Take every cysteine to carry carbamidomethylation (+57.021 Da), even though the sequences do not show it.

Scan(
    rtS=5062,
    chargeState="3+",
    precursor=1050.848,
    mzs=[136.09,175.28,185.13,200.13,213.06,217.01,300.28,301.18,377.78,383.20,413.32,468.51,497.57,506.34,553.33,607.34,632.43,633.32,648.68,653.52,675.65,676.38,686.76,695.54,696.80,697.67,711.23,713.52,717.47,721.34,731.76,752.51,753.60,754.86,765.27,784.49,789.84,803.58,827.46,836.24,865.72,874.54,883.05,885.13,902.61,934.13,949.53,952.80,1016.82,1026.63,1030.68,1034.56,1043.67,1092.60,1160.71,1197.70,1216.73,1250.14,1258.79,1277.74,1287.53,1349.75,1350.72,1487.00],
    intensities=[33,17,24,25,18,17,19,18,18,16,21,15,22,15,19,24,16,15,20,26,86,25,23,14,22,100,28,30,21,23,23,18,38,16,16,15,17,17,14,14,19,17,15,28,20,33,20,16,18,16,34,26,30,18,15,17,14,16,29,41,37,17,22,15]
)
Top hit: AQTPVTQGLAIDTSPSYAPDGSQIVFESDR, strong, 90%
Modified residues: none | Protein: Tol-Pal system protein TolB (tolB, A0AAX3WHL1) | Taxon: Methylorubrum extorquens | Precursor neutral mass: 3149.522 Da | Order not shown by the fragments: A1-Q2, T3-A10, I11-P15, P19-Q23, E27-D29
Fragment matches: 175.28 [y(1)+] | 506.34 [y(4)+] | 653.52 [y(5)+] | 752.51 [y(6)+] | 865.72 [y(7)+] | 1349.75 [y(12)+] | 675.65 [y(12)++] | 711.23 [y(13)++] | 836.24 [y(15)++] | 1092.60 [y(20)++] | 200.13 [b(2)+] | 784.49 [b(16)++] | 497.57 [b(5)+ or y(8)++] | 136.09 [imm(Y)]

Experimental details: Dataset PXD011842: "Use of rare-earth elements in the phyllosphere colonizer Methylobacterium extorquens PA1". Taxon: Methylorubrum extorquens PA1. The protein sample was treated with trypsin for digestion. The peptide ions were fragmented by HCD; the mass spectrometer was Orbitrap Fusion. Fragment masses are of low resolution, good to about 0.5 m/z.